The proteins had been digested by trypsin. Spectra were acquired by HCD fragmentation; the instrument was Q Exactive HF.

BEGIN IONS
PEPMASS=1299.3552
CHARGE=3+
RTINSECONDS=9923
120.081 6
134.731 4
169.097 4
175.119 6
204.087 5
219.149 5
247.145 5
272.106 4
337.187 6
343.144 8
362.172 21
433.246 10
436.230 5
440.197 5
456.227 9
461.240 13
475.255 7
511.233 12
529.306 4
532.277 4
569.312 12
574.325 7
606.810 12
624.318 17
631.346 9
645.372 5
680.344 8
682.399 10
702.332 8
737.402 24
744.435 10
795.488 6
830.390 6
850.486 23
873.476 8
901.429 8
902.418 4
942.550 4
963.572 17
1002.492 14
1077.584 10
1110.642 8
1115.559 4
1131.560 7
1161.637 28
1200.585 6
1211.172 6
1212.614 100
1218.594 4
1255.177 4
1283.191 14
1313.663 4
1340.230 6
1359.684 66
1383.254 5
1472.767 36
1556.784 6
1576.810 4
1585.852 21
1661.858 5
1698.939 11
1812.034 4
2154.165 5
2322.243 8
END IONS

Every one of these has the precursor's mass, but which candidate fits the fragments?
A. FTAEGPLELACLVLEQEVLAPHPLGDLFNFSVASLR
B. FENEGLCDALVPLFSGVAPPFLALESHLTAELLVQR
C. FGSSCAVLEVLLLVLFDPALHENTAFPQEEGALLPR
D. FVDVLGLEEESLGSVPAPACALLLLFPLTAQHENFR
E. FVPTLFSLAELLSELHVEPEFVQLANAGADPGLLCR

D, peptide FVDVLGLEEESLGSVPAPACALLLLFPLTAQHENFR.

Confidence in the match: firm
Peak annotations: 120.081 immonium F; 169.097 int(PA); 175.119 y1; 219.149 a2; 247.145 b2; 272.106 int(PAC); 337.187 int(PAPA); 343.144 int(APAC); 362.172 b3; 433.246 a4; 436.230 y3; 440.197 int(PAPAC); 456.227 int(PACAL); 461.240 b4; 511.233 int(PAPACA); 569.312 int(PACALL); 574.325 b5; 606.810 y10++; 631.346 b6; 680.344 y11++; 702.332 y5; 744.435 b7; 830.390 y6; 873.476 b8; 901.429 y7; 1077.584 y19++; 1115.559 y9; 1131.560 b10; 1161.637 y21++; 1200.585 b11-H2O; 1211.172 y22++; 1212.614 y10; 1218.594 b11; 1283.191 y24++; 1313.663 b12-H2O; 1359.684 y11; 1383.254 y26++; 1472.767 y12; 1556.784 b15-H2O; 1576.810 y29++; 1585.852 y13; 1661.858 y31++; 1698.939 y14; 1812.034 y15; 2154.165 y19; 2322.243 y21